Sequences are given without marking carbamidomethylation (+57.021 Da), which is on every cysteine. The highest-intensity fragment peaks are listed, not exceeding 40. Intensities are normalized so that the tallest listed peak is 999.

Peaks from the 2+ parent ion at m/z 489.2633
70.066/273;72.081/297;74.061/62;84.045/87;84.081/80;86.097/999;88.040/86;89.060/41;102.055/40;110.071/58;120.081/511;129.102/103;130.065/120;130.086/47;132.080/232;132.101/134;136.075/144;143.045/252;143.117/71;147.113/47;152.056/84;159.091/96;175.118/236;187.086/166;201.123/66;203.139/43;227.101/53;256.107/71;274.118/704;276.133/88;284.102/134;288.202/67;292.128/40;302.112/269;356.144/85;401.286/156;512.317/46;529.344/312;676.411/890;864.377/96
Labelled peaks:
m/z 175.12: y1
m/z 288.20: y2
m/z 401.29: y3
m/z 529.34: y4
m/z 676.41: y5
m/z 302.11: b2
m/z 512.32: y4-NH3
m/z 284.10: b2-H2O
m/z 88.04: a1
m/z 274.12: a2
m/z 276.13: internal-FQ
m/z 84.05: immonium Q-NH3
m/z 86.10: immonium L/I
m/z 120.08: immonium F
m/z 159.09: immonium W
Putative IDs: {"DWFQLLR": "99%"}
Modified residues: none
Bond coverage: 5 of 6
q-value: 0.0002
Protein match: Testican-2 (Spock2, Q9ER58)
Position in protein: 213-219
Protein's organism: Mus musculus
Measured neutral mass: 976.512 Da

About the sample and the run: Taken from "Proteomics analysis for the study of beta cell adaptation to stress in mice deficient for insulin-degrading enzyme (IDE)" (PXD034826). Sample from Mus musculus. Conditions of this sample: strain: NOD; material: pancreatic islets. The proteins had been digested by trypsin. Source instrument: timsTOF. These are deconvoluted peaks, so an ion of higher charge, the precursor included, can appear at its 1+ m/z.